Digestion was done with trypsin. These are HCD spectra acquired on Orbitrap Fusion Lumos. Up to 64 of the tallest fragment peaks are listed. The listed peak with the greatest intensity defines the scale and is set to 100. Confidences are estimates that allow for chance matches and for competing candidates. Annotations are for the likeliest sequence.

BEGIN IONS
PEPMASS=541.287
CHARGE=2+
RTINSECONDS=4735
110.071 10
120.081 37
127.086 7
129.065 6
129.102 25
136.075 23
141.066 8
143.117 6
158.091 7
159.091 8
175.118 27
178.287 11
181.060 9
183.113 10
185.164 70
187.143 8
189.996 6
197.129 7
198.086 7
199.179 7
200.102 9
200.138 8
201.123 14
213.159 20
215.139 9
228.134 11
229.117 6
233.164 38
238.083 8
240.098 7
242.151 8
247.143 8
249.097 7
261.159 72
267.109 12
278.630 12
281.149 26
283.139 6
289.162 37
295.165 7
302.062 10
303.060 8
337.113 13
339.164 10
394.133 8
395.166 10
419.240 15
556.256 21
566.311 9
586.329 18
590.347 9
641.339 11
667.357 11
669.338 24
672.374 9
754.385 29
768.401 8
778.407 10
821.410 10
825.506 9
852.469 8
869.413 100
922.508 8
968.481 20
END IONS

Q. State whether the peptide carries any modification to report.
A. Negative.

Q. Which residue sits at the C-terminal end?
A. That is arginine (R).

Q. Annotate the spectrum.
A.
y7 869.413
a2 185.164
imm F 120.081
y6 754.385
y1 175.118
b2 213.159
y8 968.481
y3 419.240
y5 667.357
y4 566.311
y1-17 158.091

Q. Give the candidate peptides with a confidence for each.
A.
1. LVDSTFPFR - 99%

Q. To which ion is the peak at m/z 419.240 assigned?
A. You are looking at y3 at m/z 419.240, which corresponds to the last 3 residues (PFR), charge 1+.

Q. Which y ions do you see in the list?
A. y1, y3, y4, y5, y6, y7 and y8.